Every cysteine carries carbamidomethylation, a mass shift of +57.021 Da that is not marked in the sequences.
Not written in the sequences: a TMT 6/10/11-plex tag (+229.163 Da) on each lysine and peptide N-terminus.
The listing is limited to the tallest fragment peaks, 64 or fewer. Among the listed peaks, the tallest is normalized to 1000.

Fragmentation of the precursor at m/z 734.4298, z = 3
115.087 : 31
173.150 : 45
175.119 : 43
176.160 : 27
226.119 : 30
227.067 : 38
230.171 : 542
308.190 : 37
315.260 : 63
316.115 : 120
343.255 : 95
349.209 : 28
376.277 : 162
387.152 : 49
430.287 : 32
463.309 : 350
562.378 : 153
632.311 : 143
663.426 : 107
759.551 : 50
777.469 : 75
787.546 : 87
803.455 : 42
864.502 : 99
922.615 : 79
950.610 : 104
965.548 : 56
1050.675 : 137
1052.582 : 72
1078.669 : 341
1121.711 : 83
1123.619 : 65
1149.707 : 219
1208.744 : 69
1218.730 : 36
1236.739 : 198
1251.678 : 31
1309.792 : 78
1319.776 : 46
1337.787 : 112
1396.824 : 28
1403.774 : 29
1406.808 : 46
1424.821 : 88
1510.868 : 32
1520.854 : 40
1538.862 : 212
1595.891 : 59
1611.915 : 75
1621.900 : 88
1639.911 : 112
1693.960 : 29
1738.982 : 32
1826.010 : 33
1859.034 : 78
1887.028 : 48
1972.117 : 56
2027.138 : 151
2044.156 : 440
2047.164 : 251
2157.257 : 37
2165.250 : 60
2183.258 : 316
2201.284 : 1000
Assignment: LSKYQASTSNTVSK - very strong
Elemental formula: C88[13C]12H168N21[15N]3O30 | Calculated mass: 2200.2672 Da | Mass error: +0.2 ppm | Measured neutral mass: 2200.268 Da | Order taken from the database: none
Assigned peaks:
115.087 : 31 <unassigned>
173.150 : 45 <unassigned>
175.119 : 43 <unassigned>
176.160 : 27 <unassigned>
226.119 : 30 <unassigned>
227.067 : 38 <unassigned>
230.171 : 542 <cleaved tag>
308.190 : 37 <unassigned>
315.260 : 63 <a1>
316.115 : 120 <unassigned>
343.255 : 95 <b1>
349.209 : 28 <unassigned>
376.277 : 162 <y1>
387.152 : 49 <unassigned>
430.287 : 32 <b2>
463.309 : 350 <y2>
562.378 : 153 <y3>
632.311 : 143 <unassigned>
663.426 : 107 <y4>
759.551 : 50 <a3>
777.469 : 75 <y5>
787.546 : 87 <b3>
803.455 : 42 <unassigned>
864.502 : 99 <y6>
922.615 : 79 <a4>
950.610 : 104 <b4>
965.548 : 56 <y7>
1050.675 : 137 <a5>
1052.582 : 72 <y8>
1078.669 : 341 <b5>
1121.711 : 83 <a6>
1123.619 : 65 <y9>
1149.707 : 219 <b6>
1208.744 : 69 <a7>
1218.730 : 36 <b7-H2O>
1236.739 : 198 <b7>
1251.678 : 31 <y10>
1309.792 : 78 <a8>
1319.776 : 46 <b8-H2O>
1337.787 : 112 <b8>
1396.824 : 28 <a9>
1403.774 : 29 <unassigned>
1406.808 : 46 <b9-H2O>
1424.821 : 88 <b9>
1510.868 : 32 <a10>
1520.854 : 40 <b10-H2O>
1538.862 : 212 <b10>
1595.891 : 59 <unassigned>
1611.915 : 75 <a11>
1621.900 : 88 <b11-H2O>
1639.911 : 112 <b11>
1693.960 : 29 <unassigned>
1738.982 : 32 <b12>
1826.010 : 33 <b13>
1859.034 : 78 <y13>
1887.028 : 48 <unassigned>
1972.117 : 56 <unassigned>
2027.138 : 151 <unassigned>
2044.156 : 440 <unassigned>
2047.164 : 251 <unassigned>
2157.257 : 37 <unassigned>
2165.250 : 60 <unassigned>
2183.258 : 316 <unassigned>
2201.284 : 1000 <precursor>

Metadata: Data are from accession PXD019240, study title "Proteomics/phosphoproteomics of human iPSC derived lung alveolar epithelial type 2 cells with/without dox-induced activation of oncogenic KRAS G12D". The sample was prepared from Homo sapiens. Sample details: strain: iPSC line with NKX2-1 GFP and SFTPC tdTomato reporters; material: iPSC-derived alveolar epithelial type 2 cells; genotype: doxycycline-inducible KRAS G12D in AAVS1; extract: whole proteome; tmt mix: doxycycline vs vehicle. Protein cleavage by trypsin. Instrument: Q Exactive HF-X. The peak lists were processed by MaxQuant, which moves fragments of known charge to their 1+ m/z.